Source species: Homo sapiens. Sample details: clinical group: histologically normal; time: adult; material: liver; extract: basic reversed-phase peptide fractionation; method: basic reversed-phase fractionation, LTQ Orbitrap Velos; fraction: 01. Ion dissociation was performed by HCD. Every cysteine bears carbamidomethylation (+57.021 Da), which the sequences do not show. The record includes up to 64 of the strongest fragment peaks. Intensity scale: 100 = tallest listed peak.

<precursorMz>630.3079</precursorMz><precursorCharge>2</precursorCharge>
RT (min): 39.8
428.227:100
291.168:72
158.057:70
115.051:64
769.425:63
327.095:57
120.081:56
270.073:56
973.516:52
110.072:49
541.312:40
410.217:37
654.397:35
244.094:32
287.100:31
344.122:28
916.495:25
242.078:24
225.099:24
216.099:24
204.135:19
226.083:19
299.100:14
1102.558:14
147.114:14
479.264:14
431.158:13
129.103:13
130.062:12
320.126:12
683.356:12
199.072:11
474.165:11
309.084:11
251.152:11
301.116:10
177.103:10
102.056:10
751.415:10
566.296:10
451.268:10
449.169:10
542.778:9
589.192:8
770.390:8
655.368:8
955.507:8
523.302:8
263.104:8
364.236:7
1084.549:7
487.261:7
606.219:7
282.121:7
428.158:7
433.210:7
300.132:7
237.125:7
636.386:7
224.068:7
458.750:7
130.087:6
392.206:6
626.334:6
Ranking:
1. (+43.01)-NEGFDLLHSGK | 99%
Modifications: carbamylation on the N-terminus | Chemical formula: C54H82N16O19 | Precursor mass error: +5.6 ppm | Explained intensity: 77% | Residues whose order the peaks leave open: none
Peak annotations:
102.056: immonium E
110.072: immonium H
120.081: immonium F
129.103: y1-H2O
130.062: a1
130.087: y1-NH3
147.114: y1
158.057: b1
204.135: y2
225.099: internal HS
251.152: internal LH
263.104: internal FD
270.073: b2-NH3
282.121: internal HSG
287.100: b2
291.168: y3
320.126: internal GFD
327.095: b3-NH3
344.122: b3
364.236: internal LLH
410.217: y4-H2O
428.227: y4
433.210: internal GFDL
449.169: internal EGFD
451.268: internal LLHS
458.750: y8++
474.165: b4-NH3
479.264: internal DLLH
487.261: y9++
523.302: y5-H2O
541.312: y5
542.778: y10-H2O++
589.192: b5-NH3
606.219: b5
636.386: y6-H2O
654.397: y6
751.415: y7-H2O
769.425: y7
916.495: y8
955.507: y9-H2O
973.516: y9
1084.549: y10-H2O
1102.558: y10